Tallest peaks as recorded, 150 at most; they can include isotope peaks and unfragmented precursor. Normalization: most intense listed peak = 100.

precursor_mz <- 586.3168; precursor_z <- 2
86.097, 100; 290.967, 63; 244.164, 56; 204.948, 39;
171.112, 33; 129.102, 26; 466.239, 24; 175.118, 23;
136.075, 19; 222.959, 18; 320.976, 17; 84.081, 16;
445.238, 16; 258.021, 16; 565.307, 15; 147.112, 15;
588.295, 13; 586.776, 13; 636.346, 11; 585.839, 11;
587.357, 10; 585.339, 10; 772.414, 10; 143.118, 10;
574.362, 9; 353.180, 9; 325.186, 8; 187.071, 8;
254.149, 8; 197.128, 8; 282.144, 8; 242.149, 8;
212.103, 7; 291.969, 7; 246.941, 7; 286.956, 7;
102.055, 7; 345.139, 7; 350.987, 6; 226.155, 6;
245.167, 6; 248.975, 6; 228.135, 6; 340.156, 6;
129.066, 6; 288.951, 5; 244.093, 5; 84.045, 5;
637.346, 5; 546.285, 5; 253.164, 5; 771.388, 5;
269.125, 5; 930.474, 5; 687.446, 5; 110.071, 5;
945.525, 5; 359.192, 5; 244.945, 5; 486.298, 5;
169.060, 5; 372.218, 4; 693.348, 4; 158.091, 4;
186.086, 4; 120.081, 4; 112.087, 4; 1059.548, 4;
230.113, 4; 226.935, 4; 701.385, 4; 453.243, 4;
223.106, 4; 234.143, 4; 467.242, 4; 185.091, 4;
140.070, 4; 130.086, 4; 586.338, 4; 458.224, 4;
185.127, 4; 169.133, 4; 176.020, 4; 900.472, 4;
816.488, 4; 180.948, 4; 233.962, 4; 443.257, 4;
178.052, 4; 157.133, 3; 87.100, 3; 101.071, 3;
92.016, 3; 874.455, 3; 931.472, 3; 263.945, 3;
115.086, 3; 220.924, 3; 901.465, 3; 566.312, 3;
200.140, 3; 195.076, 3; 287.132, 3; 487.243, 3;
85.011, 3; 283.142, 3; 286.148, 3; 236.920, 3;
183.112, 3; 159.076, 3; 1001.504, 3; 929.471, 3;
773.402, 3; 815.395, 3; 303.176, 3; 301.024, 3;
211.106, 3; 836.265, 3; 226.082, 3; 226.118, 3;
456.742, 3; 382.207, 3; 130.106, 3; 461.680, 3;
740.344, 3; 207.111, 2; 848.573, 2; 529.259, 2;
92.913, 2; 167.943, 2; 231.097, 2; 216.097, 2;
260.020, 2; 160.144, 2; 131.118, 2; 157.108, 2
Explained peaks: 147.112 y1 +K; 244.164 y2 +P; 359.192 y3 +D; 487.243 y4 +Q; 588.295 y5 +T; 701.385 y6 +L; 772.414 y7 +A; 930.474 y9 +GT; 171.112 b2 +LG; 242.149 b3 +A; 129.102 y1-H2O; 130.086 y1-NH3; 226.155 y2-H2O; 456.742 y9-H2O^2+; 382.207 b5-H2O; 453.243 b6-H2O; 143.118 a2; 186.086 internal GAG; 212.103 internal AGT-H2O; 230.113 internal AGT; 287.132 internal GAGT; 345.139 internal TQD; 458.224 internal LTQD; 84.045 immonium Q-NH3; 84.081 immonium K-NH3; 86.097 immonium L/I; 101.071 immonium Q; 87.100 immonium L/I M+1; 130.106 y1-H2O M+1; 245.167 y2 M+1; 931.472 y9 M+1
Call: LGAGTALTQDPK
Probability correct: 99%
PTMs: none
Chemical formula: C50H86N14O18
Calculated mass: 1170.6245 Da
Precursor error: -4.6 ppm
Share of listed intensity explained: 36%
Cleavages seen: 9 of 11
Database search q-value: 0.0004
Neutral mass: 1170.619 Da
Order not fixed by the main ion series: L1-G2, G4-T5

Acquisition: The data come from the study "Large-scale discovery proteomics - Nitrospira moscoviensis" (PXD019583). Taxonomy: Nitrospira moscoviensis. Recorded for this sample: run type: fraction series; strain: M-1; genome: NZ_CP011801.1; material: cells; medium: NOB mineral salts medium with nitrite; setting: membrane bioreactor, steady state; extract: soluble protein fraction, high pH reversed-phase fractionated; fraction: high pH fraction 3. Digestion protease: trypsin. Instrument | Q Exactive.